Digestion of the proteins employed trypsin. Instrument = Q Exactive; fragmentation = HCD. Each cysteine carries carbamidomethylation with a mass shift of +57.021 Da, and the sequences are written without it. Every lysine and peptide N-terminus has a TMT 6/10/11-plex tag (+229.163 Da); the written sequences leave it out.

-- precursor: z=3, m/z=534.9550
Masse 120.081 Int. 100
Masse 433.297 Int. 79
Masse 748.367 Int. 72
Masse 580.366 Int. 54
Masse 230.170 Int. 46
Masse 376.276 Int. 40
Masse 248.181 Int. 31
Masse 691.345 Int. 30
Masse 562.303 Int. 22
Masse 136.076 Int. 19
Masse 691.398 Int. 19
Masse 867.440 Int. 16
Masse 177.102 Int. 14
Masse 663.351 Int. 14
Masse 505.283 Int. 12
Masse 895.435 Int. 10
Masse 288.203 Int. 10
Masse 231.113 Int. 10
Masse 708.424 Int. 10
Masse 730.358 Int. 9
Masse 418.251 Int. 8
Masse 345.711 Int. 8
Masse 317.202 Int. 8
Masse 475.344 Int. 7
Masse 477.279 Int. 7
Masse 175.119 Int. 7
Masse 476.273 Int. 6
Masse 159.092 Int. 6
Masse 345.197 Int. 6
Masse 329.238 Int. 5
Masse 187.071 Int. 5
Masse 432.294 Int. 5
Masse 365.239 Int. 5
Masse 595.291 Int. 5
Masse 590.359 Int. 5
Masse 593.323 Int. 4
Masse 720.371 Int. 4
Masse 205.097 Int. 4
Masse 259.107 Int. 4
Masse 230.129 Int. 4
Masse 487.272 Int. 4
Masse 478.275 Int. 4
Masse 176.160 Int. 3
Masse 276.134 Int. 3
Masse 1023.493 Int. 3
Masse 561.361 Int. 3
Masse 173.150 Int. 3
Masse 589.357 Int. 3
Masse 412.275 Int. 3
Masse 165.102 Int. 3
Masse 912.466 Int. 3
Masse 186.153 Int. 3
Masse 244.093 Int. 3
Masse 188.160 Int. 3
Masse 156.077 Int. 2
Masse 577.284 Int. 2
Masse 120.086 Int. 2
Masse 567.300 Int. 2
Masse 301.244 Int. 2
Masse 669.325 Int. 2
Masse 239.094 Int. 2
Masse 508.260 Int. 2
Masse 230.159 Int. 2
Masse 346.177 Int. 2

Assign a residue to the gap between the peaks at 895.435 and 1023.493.
The two peaks differ by 128.058; this matches glutamine (Q), residue mass 128.059.

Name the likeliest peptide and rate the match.
  STSGEGFQFGK (confident)

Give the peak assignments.
376.276 = y1 | 433.297 = y2 | 580.366 = y3 | 708.424 = y4 | 317.202 = b1 | 418.251 = b2 | 505.283 = b3 | 562.303 = b4 | 691.345 = b5 | 748.367 = b6 | 895.435 = b7 | 1023.493 = b8 | 691.398 = y4-NH3 | 487.272 = b3-H2O | 730.358 = b6-H2O | 663.351 = a5 | 720.371 = a6 | 867.440 = a7 | 177.102 = internal-GF-CO | 187.071 = internal-GE | 205.097 = internal-GF | 244.093 = internal-GEG | 276.134 = internal-FQ | 120.081 = imm. F | 230.170 = whole tag

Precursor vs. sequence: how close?
The calculated m/z comes out at 534.9558, for an error of -1.5 ppm.